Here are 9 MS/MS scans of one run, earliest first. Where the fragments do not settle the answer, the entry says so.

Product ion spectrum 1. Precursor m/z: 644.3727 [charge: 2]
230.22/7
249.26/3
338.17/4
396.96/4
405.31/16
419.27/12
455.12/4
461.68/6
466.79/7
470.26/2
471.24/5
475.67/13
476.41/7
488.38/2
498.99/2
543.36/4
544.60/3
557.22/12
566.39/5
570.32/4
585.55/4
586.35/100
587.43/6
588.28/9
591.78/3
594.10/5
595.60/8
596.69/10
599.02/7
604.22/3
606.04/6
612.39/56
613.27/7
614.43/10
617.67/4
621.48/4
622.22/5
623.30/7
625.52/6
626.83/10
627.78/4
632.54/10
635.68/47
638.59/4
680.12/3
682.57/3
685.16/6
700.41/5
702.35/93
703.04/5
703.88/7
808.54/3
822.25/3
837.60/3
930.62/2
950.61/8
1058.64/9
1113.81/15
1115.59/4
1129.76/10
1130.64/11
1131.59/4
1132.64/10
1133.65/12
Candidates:
- K[TMT6plex]LDNHLYR | 0.85
- something unlisted | 0.15
Calculated monoisotopic mass: 1286.7298 Da
Bond coverage: 6 of 7
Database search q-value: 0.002
Protein: Ribosomal protein L19 (PAPYR_10548, A0ABQ8U7J0)
Protein's organism: Paratrimastix pyriformis
Peaks accounted for: 586.35 b3 | 702.35 y5 | 635.68 p-H2O 2+ | 1113.81 b7 | 419.27 b5 2+ | 557.22 b7 2+ | 588.28 y4 | 950.61 b6 | 587.43 b3 13C | 471.24 b2 | 700.41 b4 | 570.32 y4-H2O | 338.17 y2 | 837.60 b5

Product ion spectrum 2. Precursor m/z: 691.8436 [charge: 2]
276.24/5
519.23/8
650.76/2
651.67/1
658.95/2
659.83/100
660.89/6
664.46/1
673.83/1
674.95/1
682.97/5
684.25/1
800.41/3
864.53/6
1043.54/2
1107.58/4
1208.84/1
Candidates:
- [TMT6plex]-TLM[Oxidation]SADNETR | 0.75
- something unlisted | 0.25
Peaks accounted for: 519.23 y4 | 864.53 b6 | 682.97 p-H2O 2+ | 276.24 y2 | 1107.58 b8

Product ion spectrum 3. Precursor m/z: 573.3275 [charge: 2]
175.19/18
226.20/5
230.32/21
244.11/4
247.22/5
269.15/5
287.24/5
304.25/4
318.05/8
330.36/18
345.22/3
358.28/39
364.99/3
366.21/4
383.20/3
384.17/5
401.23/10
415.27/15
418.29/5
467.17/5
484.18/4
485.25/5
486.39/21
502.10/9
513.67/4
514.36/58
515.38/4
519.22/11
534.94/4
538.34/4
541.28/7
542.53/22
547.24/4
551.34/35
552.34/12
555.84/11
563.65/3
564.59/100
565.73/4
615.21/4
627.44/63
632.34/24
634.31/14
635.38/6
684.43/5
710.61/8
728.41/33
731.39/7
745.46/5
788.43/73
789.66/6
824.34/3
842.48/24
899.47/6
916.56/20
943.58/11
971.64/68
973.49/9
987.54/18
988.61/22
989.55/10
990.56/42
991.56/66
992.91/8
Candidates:
- [TMT6plex]-QGVLTNQ[Deamidated]R | 0.99
Calculated monoisotopic mass: 1144.6403 Da
Bond coverage: 7 of 7
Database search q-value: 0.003
Protein: 40S ribosomal protein S6 (PAPYR_10162, A0ABQ8UC79)
Protein's organism: Paratrimastix pyriformis
Peaks accounted for: 564.59 p-H2O 2+ | 788.43 y7 | 971.64 b7 | 627.44 b4 | 514.36 b3 | 358.28 b1 | 728.41 b5 | 632.34 y5 | 842.48 b6 | 486.39 a3 | 330.36 a1 | 175.19 y1 | 415.27 b2 | 519.22 y4 | 943.58 a7 | 401.23 y3-NH3 | 731.39 y6 | 418.29 y3 | 287.24 y2-NH3 | 366.21 y6 2+ | 515.38 b3 13C | 304.25 y2

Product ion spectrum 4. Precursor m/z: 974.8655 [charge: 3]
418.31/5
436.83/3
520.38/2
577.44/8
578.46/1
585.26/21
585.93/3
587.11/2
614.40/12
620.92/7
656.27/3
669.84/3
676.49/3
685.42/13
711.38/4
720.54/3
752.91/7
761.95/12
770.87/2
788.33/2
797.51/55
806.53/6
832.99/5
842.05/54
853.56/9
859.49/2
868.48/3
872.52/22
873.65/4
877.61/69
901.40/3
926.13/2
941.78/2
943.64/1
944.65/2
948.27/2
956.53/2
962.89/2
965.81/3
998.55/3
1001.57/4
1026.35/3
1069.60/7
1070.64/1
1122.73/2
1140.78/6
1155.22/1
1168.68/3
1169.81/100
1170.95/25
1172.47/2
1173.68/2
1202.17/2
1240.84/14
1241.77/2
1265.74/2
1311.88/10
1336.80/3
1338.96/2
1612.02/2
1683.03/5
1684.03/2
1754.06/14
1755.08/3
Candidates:
- [TMT6plex]-STPVAPAPTADTTTAAAPAEPVVGGSK[TMT6plex] | 0.99
Calculated monoisotopic mass: 2921.5752 Da
Bond coverage: 14 of 26
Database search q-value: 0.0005
Protein: Nucleolar protein 11 C-terminal domain-containing protein (PAPYR_7972, A0ABQ8UBL1)
Protein's organism: Paratrimastix pyriformis
Peaks accounted for: 1169.81 y10 | 877.61 b17 2+ | 797.51 b15-H2O 2+ | 842.05 b16 2+ | 1170.95 y10 13C | 872.52 y7 | 585.26 y10 2+ | 1754.06 b17 | 1240.84 y11 | 685.42 b5 | 614.40 b4 | 761.95 b14-H2O 2+ | 1311.88 y12 | 853.56 b7 | 577.44 y4 | 620.92 y11 2+ | 806.53 b15 2+ | 418.31 b2 | 832.99 b16-H2O 2+ | 1683.03 b16 | 711.38 b13-H2O 2+ | 1001.57 y8 | 873.65 y7 13C | 868.48 b17-H2O 2+ | 676.49 y5 | 901.40 y17 2+ | 720.54 b13 2+ | 1026.35 b20 2+ | 436.83 y7 2+ | 1755.08 b17 13C | 1241.77 y11 13C | 1684.03 b16 13C | 520.38 y3 | 1122.73 b10 | 578.46 y4 13C

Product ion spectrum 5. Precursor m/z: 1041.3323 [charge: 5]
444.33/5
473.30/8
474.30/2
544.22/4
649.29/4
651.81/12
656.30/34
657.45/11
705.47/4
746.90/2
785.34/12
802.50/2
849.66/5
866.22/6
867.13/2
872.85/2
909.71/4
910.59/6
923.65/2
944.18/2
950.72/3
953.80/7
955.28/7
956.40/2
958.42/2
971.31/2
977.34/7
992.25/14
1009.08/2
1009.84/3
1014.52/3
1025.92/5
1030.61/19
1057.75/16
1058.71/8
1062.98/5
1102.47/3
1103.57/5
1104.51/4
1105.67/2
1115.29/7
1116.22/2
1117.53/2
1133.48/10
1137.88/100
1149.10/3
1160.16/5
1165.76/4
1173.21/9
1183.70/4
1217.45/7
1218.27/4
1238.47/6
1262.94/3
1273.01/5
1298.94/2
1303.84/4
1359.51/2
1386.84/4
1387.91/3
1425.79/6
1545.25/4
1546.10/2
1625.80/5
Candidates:
- [TMT6plex]-TIPDPSDK[TMT6plex]K[TMT6plex]PADWVDN[Deamidated]EMMDDPTATK[TMT6plex]PADWDEEAPK[TMT6plex] | 0.45
- [TMT6plex]-TIPDPSDK[TMT6plex]K[TMT6plex]PADWVDNEMMDDPTATK[TMT6plex]PADWDEEAPK[TMT6plex] isolated at M+1 | 0.35
- something unlisted | 0.20
A deamidated peptide is hard to tell from a heavier isotope of the unmodified one.
Protein: Calnexin (PAPYR_413, A0ABQ8UVM9)
Protein's organism: Paratrimastix pyriformis
Peaks accounted for for the first candidate: 656.30 b4 | 1030.61 b21 3+ | 1057.75 y15 2+ | 992.25 b20 3+ | 785.34 y5-NH3 | 657.45 b4 13C | 473.30 y2 | 955.28 b7 | 1425.79 y21 2+ | 1103.57 y7 | 1625.80 y24 2+ | 444.33 b2 | 544.22 y3 | 1545.25 b21 2+ | 1104.51 y7 13C | 1303.84 y19 2+ | 1009.08 y14 2+ | 802.50 y5 | 956.40 b7 13C | 474.30 y2 13C

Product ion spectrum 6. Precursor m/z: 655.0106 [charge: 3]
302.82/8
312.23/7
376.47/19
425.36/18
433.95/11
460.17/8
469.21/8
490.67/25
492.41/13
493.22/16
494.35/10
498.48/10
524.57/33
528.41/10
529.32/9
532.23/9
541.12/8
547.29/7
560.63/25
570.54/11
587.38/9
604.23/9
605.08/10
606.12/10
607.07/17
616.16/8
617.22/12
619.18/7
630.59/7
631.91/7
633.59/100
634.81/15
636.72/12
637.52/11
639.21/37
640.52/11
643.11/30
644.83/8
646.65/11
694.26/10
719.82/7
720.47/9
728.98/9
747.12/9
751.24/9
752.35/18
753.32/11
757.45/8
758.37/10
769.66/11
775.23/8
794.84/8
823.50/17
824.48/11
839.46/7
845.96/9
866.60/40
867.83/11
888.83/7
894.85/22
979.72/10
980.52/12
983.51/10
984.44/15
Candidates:
- [TMT6plex]-LFGGM[Oxidation]DLC[Carbamidomethyl]ALDVLHR isolated at M+1 | 0.99
Calculated monoisotopic mass: 1961.0066 Da
Bond coverage: 10 of 14
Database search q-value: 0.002
Protein: Synapsin Ia (PAPYR_9103, A0ABQ8U993)
Protein's organism: Paratrimastix pyriformis
Peaks accounted for: 866.60 b6 | 639.21 y5 | 524.57 y4 | 894.85 b14 2+ | 425.36 y3 | 752.35 y6 | 823.50 y7 | 492.41 y8 2+ | 824.48 y7 13C | 753.32 y6 13C | 570.54 b8 2+ | 769.66 b12 2+ | 979.72 b7 | 983.51 y8 | 312.23 y2 | 719.82 b11 2+ | 547.29 b3

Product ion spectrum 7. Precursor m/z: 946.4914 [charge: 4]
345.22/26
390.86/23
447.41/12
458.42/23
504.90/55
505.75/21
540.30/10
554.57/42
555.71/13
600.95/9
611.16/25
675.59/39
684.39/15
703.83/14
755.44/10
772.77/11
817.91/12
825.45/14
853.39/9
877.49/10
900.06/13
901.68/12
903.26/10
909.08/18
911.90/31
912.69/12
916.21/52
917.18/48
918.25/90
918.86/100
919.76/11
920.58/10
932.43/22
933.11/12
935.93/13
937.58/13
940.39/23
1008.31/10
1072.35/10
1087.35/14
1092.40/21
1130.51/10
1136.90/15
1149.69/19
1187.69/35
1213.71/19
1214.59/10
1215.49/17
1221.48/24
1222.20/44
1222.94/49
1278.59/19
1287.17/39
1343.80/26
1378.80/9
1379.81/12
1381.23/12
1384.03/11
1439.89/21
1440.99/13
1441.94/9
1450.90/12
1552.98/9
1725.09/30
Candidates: not identified

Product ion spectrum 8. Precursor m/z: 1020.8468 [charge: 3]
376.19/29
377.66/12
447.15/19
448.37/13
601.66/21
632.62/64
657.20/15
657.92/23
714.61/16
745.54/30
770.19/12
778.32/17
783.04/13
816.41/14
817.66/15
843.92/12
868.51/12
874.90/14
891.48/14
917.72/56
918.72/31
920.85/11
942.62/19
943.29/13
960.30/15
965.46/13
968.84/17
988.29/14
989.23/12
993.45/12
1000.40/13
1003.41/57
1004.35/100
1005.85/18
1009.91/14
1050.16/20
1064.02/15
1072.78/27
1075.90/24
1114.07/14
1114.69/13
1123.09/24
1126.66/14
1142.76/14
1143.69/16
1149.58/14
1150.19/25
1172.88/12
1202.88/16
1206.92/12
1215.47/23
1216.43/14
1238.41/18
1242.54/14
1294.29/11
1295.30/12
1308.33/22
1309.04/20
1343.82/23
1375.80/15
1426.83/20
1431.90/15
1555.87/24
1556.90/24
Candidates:
- [TMT6plex]-EYFIC[Carbamidomethyl]AENGLEMN[Deamidated]GWVTAINAAK[TMT6plex] | 0.90
Calculated monoisotopic mass: 3059.5138 Da
Bond coverage: 11 of 22
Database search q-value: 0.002
Protein: Dual adapter for phosphotyrosine and 3-phosphotyrosine and 3-phosphoinositide (PAPYR_9244, A0ABQ8UCJ1)
Protein's organism: Paratrimastix pyriformis
Peaks accounted for: 632.62 y4 | 917.72 y7 | 918.72 y7 13C | 745.54 y5 | 1072.78 b16 2+ | 1555.87 b11 | 1123.09 b17 2+ | 1556.90 b11 13C | 1215.47 b19 2+ | 1426.83 b10 | 942.62 b5 | 1202.88 y9 | 960.30 y16 2+ | 874.90 y14 2+ | 1142.76 b7 | 843.92 b12 2+

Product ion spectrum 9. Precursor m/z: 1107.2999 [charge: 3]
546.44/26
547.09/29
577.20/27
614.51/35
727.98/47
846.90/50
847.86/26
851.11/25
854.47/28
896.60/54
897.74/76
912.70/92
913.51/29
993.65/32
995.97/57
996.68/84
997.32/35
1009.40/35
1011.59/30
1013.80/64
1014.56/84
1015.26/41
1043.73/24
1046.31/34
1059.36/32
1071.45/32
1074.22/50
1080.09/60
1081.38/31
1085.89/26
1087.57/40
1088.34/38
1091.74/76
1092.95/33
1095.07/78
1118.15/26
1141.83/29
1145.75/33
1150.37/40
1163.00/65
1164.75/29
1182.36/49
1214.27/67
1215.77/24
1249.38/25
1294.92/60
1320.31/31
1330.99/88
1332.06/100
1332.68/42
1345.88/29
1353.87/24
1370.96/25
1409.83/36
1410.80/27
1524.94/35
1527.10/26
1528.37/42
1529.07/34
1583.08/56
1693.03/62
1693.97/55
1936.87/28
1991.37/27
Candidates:
- [TMT6plex]-LTLGLPAPVAPAPVTPANPDAITPQ[Deamidated]ATLNLR | 0.40
- [TMT6plex]-LTLGLPAPVAPAPVTPANPDAITPQATLN[Deamidated]LR | 0.30
- [TMT6plex]-LTLGLPAPVAPAPVTPAN[Deamidated]PDAITPQATLNLR | 0.15
- something unlisted | 0.15
These differ only in where the modification sits.
Protein: Ribosome production factor 1 (PAPYR_6219, A0ABQ8UI52)
Protein's organism: Paratrimastix pyriformis
Peaks accounted for for the first candidate: 1330.99 b12 | 1014.56 y9 | 897.74 y17 2+ | 1091.74 b9 | 1163.00 b10 | 1693.03 y16 | 995.97 y19 2+ | 1693.97 y16 13C | 846.90 y16 2+ | 1524.94 y14 | 614.51 b4 | 1164.75 y23 2+ | 854.47 b16-H2O 2+ | 1527.10 b14 | 546.44 b9 2+ | 1353.87 y27 2+

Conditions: The biological material was derived from Paratrimastix pyriformis. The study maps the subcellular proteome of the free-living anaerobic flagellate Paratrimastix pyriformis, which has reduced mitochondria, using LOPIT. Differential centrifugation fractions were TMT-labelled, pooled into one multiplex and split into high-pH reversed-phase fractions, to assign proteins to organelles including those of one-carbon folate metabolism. Sample details: material: cells; tmt channels: differential centrifugation subcellular fractions (LOPIT). Proteolysis was carried out with trypsin. Instrument: Orbitrap Fusion, CID. Fragment masses are of low resolution, good to about 0.5 m/z.